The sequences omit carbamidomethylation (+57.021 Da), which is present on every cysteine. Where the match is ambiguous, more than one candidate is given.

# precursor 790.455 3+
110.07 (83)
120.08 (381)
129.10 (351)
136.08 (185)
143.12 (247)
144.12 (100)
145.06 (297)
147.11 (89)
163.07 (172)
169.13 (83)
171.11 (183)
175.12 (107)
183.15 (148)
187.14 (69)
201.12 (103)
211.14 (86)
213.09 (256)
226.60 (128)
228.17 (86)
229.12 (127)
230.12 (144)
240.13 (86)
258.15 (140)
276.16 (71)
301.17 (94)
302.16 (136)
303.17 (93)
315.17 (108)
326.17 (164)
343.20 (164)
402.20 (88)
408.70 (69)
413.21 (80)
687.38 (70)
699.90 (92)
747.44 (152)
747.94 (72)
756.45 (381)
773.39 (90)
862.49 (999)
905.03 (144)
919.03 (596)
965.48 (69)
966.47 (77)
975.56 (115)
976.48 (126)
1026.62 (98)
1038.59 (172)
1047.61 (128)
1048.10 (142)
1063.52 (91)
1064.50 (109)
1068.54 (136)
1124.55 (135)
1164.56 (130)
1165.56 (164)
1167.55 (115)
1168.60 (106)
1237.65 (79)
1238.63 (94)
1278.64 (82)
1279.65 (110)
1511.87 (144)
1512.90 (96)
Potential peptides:
* KVTLVELSRPSTSLPDILSGIGS (confidence 0.90)
Intensity explained: 52%
Source protein: Serine protease SPPA, chloroplastic (SPPA, Q9C9C0)
Position in protein: 600-622
Stretches of unproven order: K1-V2, T3-R9, P10-S13, P15-D16, S19-G20, G22-S23
Marked peaks: 163.07 y2; 276.16 y3; 228.17 b2; 1026.62 b9; 699.90 b13^2; 1511.87 b14; 756.45 b14^2; 862.49 b16^2; 919.03 b17^2; 975.56 b18^2; 1047.61 b20^2; 145.06 y2-H2O; 258.15 y3-H2O; 315.17 y4-H2O; 402.20 y5-H2O; 211.14 b2-NH3; 747.44 b14-H2O^2; 747.94 b14-NH3^2; 1038.59 b20-H2O^2; 143.12 int(GI-CO); 171.11 int(GI); 201.12 int(VT); 213.09 int(PD); 229.12 int(VE); 326.17 int(LPD)

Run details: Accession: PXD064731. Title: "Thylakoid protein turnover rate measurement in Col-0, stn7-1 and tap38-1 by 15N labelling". The sample originates from Arabidopsis thaliana. The sample: strain: Col-0; genotype: wild type; treatment: 15N metabolic labelling. The peptides result from digestion with trypsin. How were the spectra acquired? On Orbitrap Exploris 240, using HCD.